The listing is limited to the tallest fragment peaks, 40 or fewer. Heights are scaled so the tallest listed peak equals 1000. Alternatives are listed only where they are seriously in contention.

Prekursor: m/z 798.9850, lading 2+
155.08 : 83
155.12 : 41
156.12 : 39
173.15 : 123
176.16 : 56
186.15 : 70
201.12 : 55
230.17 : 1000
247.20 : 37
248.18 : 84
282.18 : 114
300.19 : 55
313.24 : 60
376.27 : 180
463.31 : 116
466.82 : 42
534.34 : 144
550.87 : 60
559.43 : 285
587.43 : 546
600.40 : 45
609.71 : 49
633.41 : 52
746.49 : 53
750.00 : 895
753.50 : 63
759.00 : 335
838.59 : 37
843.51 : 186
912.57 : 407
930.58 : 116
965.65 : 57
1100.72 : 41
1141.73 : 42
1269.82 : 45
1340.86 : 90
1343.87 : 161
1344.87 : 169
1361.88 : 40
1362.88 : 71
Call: (tmt)-K(tmt)PS(ph)LVASK(tmt)
Confidence: confident
Could also be: n/a
Elemental formula: C61[13C]12H129N13[15N]3O20P | Calculated monoisotopic mass: 1595.9620 Da | Mass error: -4.1 ppm | Explained intensity: 62% | Bonds covered: 6 of 7 | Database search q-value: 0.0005 | Species: Homo sapiens | Measured neutral mass: 1595.955 Da
Fragment matches:
mz,ion
230.17,cleaved tag
750.00,prec-H3PO4^2
587.43,b1
912.57,y7-H3PO4
559.43,a1
376.27,y1
534.34,y3
463.31,y2
753.50,b3-H3PO4
965.65,b5-H3PO4
746.49,y5
633.41,y4

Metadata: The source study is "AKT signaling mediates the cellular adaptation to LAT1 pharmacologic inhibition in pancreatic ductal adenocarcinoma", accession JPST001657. Organism of origin: Homo sapiens. Cell lysates digested, labelled with tandem mass tags, phosphopeptides enriched by immobilized metal affinity chromatography (stepwise elution fractions); LC-MS/MS on a Q Exactive with MS2-based TMT quantitation. Proteolysis was carried out with trypsin. The instrument used was Q Exactive.